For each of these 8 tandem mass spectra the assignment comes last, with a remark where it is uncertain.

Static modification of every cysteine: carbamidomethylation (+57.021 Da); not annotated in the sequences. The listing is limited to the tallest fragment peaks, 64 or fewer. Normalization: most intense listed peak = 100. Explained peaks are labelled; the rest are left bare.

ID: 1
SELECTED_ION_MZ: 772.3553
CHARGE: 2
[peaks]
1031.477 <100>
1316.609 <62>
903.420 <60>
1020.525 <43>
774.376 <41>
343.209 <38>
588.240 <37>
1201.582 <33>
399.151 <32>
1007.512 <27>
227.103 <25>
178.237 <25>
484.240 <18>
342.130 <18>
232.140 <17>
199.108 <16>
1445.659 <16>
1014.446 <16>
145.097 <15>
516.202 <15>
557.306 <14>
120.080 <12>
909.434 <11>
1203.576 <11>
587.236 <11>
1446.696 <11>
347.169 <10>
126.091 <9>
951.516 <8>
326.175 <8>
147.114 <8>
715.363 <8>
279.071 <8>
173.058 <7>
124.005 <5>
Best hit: none found

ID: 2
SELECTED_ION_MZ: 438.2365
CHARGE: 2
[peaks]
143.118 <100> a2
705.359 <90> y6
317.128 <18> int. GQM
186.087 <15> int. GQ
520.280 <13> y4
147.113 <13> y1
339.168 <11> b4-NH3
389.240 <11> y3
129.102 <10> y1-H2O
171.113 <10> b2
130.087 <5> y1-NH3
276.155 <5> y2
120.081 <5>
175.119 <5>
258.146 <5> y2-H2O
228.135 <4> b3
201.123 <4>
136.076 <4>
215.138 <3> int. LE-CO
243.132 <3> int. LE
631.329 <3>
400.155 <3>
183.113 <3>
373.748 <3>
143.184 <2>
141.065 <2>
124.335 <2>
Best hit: GIGQMLEK 95%

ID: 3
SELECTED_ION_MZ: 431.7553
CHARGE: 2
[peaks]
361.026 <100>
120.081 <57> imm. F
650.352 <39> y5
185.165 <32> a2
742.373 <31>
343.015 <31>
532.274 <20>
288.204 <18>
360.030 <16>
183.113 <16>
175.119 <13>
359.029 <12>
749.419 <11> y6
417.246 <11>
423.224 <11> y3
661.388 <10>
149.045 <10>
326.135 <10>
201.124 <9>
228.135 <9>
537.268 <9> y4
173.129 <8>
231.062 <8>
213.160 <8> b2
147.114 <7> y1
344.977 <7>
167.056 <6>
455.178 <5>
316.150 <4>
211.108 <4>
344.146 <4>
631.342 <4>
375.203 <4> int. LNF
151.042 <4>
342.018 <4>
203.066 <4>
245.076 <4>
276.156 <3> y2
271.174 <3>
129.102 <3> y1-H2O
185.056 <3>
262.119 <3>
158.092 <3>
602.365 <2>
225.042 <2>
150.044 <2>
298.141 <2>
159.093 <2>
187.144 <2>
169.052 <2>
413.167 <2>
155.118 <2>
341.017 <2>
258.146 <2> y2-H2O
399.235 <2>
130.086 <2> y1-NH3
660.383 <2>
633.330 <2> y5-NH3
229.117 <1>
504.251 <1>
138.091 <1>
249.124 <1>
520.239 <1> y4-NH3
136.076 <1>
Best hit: LVLNFEK 95%

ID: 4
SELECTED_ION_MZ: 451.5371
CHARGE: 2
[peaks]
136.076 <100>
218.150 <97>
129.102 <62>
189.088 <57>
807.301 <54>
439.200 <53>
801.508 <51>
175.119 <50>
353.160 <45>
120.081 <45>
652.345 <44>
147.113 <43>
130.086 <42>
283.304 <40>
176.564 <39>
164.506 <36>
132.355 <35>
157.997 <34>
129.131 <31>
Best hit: unassigned

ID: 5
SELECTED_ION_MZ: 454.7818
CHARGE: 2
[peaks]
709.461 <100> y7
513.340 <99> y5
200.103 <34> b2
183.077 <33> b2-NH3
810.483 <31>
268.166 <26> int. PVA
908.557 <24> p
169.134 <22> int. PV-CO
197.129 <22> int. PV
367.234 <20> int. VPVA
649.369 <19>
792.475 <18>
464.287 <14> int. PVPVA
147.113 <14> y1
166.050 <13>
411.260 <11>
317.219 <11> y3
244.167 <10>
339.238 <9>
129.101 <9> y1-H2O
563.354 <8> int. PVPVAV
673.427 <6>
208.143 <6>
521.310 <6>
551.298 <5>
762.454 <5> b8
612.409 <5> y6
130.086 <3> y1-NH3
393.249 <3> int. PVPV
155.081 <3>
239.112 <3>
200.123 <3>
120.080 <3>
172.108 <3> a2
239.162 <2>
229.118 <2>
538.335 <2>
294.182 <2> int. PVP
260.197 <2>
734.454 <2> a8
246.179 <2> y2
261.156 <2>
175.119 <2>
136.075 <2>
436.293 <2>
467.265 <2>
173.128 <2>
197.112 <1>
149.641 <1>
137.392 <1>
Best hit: AQPVPVAVK 90%

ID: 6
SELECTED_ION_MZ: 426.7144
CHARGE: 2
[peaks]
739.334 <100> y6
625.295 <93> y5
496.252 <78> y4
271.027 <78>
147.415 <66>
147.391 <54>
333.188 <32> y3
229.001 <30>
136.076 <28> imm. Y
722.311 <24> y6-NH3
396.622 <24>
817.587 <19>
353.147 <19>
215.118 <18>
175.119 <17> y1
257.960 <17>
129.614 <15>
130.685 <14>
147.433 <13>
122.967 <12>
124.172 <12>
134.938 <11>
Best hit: LNEYTGR 95%

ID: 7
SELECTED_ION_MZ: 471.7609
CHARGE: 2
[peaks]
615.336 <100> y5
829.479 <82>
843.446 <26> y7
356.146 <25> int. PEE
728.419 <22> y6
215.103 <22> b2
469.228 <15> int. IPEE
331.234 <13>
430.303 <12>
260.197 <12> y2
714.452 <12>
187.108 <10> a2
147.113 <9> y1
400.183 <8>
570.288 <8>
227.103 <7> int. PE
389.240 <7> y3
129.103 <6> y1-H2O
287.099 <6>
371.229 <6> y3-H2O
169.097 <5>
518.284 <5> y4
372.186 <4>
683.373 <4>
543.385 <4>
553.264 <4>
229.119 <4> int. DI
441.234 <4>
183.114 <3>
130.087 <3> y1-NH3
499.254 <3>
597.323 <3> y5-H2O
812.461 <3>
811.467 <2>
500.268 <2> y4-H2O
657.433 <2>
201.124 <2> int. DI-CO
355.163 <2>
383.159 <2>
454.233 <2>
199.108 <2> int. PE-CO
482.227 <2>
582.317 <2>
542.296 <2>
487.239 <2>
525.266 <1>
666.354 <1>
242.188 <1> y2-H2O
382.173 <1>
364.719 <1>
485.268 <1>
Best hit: VDIPEELK 99%

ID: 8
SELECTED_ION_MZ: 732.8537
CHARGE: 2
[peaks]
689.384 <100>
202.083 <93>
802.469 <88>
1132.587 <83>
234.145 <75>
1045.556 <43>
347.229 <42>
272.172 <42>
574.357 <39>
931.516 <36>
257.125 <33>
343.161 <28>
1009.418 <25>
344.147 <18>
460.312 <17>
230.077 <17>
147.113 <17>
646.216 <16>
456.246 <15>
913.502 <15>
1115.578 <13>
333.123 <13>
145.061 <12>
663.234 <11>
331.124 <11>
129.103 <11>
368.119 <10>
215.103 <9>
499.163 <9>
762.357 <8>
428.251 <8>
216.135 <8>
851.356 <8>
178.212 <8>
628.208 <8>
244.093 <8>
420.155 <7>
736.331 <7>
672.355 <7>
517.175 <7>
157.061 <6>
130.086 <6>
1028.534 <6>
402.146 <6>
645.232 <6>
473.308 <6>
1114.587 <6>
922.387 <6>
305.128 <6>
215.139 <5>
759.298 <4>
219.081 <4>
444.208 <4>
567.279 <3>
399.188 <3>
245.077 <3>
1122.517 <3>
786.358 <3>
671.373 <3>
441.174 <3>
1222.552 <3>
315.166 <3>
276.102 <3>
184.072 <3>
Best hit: none found

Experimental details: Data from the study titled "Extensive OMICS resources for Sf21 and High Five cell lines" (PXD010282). Organisms in this study: Spodoptera frugiperda and Trichoplusia ni. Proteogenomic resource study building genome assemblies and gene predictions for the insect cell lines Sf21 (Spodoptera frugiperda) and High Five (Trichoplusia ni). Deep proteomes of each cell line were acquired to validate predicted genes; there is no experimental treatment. Digested with trypsin. These are deconvoluted peaks, so an ion of higher charge, the precursor included, can appear at its 1+ m/z.